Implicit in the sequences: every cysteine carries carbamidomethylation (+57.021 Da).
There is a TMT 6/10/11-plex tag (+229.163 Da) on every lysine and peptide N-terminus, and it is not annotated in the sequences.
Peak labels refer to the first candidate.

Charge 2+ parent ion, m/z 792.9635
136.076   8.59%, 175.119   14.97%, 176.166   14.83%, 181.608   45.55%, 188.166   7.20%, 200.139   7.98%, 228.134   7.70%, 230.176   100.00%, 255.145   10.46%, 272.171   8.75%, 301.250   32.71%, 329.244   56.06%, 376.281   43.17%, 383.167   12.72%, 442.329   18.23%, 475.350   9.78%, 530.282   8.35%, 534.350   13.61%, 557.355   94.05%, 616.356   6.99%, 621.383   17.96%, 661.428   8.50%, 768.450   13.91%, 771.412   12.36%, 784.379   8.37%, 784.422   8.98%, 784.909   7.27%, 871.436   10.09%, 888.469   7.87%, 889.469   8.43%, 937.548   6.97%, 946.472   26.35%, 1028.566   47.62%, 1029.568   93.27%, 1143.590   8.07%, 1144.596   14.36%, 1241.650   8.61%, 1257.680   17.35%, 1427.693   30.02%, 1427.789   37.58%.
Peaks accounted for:
ion	m/z
y1 +K	376.281
y3 +GT	534.350
y4 +S	621.383
y5 +F	768.450
y7 +PY	1028.566
y8 +D	1143.590
b1 +V	329.244
b2 +I	442.329
b3 +D	557.355
a1	301.250
immonium Y	136.076
Sequence: VIDPYFSGTK (prob. 99%)
Chemical formula: C69[13C]8H119N13[15N]2O20
Calculated mass: 1583.8965 Da
Precursor mass error: +10.1 ppm
Intensity explained: 39%
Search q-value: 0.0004
Taxon: Escherichia coli
Specificity: one end was not made by the enzyme

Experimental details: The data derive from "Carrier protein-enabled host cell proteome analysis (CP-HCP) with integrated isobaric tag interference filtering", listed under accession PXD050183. The biological source of the sample is Escherichia coli. The study tests how a high-abundance recombinant protein (BSA) interferes with quantification of E. coli host cell proteins in TMT-multiplexed carrier-proteome experiments. It compares MS2 and MS3 (SPS with real-time search) acquisition methods and introduces an interference detection channel to flag co-isolation and co-fragmentation. Sample details: strain: DH5-alpha; material: cell lysate digest; medium: LB broth. Digested with trypsin. The instrument in this experiment was Orbitrap Fusion; ions were fragmented by HCD.